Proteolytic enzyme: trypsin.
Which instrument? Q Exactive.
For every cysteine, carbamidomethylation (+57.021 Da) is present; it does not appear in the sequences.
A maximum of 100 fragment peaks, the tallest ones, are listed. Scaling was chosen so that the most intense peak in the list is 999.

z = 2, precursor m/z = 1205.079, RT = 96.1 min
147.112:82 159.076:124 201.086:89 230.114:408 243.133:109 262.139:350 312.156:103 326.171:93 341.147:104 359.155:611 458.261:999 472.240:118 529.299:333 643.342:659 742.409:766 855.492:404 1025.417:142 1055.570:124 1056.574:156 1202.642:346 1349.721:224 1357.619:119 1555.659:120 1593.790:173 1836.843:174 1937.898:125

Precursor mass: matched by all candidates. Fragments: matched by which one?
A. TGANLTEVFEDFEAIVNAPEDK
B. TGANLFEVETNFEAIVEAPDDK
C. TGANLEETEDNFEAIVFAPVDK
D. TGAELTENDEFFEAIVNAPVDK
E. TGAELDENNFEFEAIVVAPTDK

Candidate D. Series b and y, matched ions: 4 for A, 4 for B, 8 for C, 17 for D and 7 for E.

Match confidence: 99%
Assigned peaks: y1 = 147.112; b2 = 159.076; internal-AE = 201.086; b3 = 230.114; internal-EL = 243.133; y2 = 262.139; internal-PVD = 312.156; b4-H2O = 341.147; b4 = 359.155; y4 = 458.261; b5 = 472.240; y5 = 529.299; y6 = 643.342; y7 = 742.409; y8 = 855.492; y10 = 1055.570; y10 M+1 = 1056.574; y11 = 1202.642; y12 = 1349.721; y14 = 1593.790; y16 = 1836.843; y17 = 1937.898